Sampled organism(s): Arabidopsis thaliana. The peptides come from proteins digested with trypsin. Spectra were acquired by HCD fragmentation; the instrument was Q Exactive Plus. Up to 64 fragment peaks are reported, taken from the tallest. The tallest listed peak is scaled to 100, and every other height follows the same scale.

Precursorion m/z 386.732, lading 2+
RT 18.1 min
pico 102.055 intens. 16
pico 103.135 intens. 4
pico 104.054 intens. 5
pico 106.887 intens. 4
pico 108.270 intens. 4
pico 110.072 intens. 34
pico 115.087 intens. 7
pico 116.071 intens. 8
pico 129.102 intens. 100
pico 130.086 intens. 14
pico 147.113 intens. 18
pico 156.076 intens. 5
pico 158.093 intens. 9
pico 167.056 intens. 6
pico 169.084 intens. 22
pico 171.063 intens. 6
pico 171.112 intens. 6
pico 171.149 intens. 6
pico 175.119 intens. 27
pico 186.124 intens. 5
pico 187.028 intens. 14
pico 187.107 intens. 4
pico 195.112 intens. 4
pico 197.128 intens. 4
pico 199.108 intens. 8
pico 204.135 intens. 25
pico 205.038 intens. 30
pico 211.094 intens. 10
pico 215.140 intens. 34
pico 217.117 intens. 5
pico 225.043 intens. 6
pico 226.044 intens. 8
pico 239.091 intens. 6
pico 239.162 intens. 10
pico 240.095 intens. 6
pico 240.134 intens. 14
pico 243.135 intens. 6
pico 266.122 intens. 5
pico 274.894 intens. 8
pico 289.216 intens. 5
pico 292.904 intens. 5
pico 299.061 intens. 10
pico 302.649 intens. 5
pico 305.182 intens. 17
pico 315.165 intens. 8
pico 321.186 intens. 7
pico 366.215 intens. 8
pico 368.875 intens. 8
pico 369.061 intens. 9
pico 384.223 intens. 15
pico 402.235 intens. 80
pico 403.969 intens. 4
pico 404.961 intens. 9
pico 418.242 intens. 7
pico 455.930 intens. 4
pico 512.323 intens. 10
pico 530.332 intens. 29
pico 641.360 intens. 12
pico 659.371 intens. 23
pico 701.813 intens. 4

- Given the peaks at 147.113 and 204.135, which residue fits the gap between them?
  The residue mass of glycine (G) is 57.021, which matches the gap of 57.022.

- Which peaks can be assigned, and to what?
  [(102.055, "immonium E"), (129.102, "y1-H2O+"), (130.086, "y1-NH3+"), (147.113, "y1+"), (186.124, "y2-H2O+"), (187.107, "y2-NH3+"), (204.135, "y2+"), (215.140, "a2+"), (243.135, "b2+"), (305.182, "y3+"), (321.186, "y6-H2O++"), (384.223, "y4-H2O+"), (402.235, "y4+"), (512.323, "y5-H2O+"), (530.332, "y5+"), (641.360, "y6-H2O+"), (659.371, "y6+")]

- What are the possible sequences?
  LEKPTGK (almost certain, 99%)